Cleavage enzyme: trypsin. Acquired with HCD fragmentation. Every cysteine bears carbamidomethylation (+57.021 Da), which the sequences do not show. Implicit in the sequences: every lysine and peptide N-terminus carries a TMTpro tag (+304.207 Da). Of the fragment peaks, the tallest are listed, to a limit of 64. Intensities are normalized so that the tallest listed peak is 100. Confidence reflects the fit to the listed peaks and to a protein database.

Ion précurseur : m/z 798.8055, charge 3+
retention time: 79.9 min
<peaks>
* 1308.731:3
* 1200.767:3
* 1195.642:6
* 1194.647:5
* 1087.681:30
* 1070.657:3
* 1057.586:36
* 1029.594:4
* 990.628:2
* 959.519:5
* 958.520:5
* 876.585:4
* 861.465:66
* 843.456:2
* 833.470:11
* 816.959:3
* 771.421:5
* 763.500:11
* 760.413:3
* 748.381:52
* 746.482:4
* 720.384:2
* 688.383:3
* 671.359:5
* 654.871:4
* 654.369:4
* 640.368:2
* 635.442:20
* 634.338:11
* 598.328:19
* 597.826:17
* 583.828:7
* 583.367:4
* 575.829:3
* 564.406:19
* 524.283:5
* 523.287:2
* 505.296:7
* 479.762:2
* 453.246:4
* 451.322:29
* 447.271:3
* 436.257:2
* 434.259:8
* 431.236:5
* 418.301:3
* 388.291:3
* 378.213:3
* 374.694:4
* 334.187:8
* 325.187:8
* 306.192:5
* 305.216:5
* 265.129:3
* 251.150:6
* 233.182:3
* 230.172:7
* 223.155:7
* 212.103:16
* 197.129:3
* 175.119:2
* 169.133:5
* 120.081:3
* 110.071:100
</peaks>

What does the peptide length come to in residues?
It has 16 residues.

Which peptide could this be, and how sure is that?
EAENIPVHLPNIQALK, 99%

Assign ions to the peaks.
mz,ion
451.322,y1
564.406,y2
635.442,y3
763.500,y4
876.585,y5
990.628,y6
1087.681,y7
1200.767,y8
434.259,b1
505.296,b2
634.338,b3
748.381,b4
861.465,b5
958.520,b6
1057.586,b7
1194.647,b8
597.826,b8^2
654.369,b9^2
746.482,y4-NH3
1070.657,y7-NH3
843.456,b5-H2O
720.384,a4
833.470,a5
1029.594,a7
169.133,int(PV-CO)
197.129,int(PV)
212.103,int(PN)
223.155,int(HL-CO)
251.150,int(HL)
325.187,int(NIP)
334.187,int(PVH)
447.271,int(IPVH)
453.246,int(PNIQ)
524.283,int(PNIQA)
110.071,Imm-H
305.216,tag ion
598.328,b8^2 isotope
654.871,b9^2 isotope
959.519,b6 isotope
1195.642,b8 isotope

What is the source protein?
Lysine-specific demethylase 5C (KDM5C, P41229), residues 1008 to 1023.